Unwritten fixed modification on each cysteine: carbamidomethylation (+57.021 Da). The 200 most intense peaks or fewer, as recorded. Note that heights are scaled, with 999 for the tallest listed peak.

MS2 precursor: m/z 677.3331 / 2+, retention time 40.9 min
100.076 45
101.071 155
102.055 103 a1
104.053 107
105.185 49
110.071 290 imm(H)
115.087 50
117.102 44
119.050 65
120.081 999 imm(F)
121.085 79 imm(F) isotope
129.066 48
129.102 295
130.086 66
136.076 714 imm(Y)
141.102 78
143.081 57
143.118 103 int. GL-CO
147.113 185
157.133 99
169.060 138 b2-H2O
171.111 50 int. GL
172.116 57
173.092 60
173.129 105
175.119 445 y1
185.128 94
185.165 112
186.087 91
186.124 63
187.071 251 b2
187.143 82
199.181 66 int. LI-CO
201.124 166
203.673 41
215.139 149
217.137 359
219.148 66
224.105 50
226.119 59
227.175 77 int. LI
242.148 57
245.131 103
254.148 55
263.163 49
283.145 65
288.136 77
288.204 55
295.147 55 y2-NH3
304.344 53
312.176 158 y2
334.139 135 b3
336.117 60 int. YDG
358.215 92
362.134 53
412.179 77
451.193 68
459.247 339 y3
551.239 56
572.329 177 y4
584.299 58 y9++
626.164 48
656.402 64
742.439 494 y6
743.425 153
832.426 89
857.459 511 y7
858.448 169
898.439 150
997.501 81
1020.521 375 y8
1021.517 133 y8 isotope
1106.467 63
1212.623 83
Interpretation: EGFYDGLIFHR
Probability: 99%
Modified residues: none | Monoisotopic mass: 1352.6513 Da | Backbone bonds with an ion: 8 of 10 | Species: Pseudoramibacter alactolyticus | Observed mass: 1352.652 Da

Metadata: Species listed for the study: Anaerostipes caccae and Pseudoramibacter alactolyticus. Sample details: material: cells; time: mid-exponential phase. For digestion, trypsin was used. Instrument = Q Exactive; fragmentation = HCD.